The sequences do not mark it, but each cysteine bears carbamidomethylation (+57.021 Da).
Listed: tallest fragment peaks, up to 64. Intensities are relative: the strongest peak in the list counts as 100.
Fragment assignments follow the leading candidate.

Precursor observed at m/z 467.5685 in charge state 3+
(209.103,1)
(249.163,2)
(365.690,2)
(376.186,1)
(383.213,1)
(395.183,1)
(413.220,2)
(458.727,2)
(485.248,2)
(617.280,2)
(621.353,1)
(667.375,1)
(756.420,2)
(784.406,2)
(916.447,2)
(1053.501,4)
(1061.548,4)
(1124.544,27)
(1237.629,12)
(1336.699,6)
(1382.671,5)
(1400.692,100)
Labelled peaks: y3 +AHR (383.213), y5 +SM[Oxidation] (617.280), y6^2+ +L (365.690), y7 +W (916.447), y7^2+ (458.727), y8 +H (1053.501), y9 +A (1124.544), y10 +L (1237.629), b4 (485.248), b6 +WL (784.406), a2 (249.163), a6 (756.420), prec (1400.692), internal AHW (395.183)
Peptide: YLAHWLSM[Oxidation]AHR (0.99)
Elemental formula: C64H93N19O15S
Theoretical neutral mass: 1399.6819 Da
Error: +1.2 ppm
Explained intensity: 88%
Bonds covered: 7 of 10
Stretches of unproven order: S7-M8, A9-R11

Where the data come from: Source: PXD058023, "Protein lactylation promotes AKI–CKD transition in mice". This sample is of Mus musculus origin. Peptides were produced with trypsin as the protease. Spectra were acquired on timsTOF Pro. Fragments with a clear isotope pattern were recalculated as singly charged ions.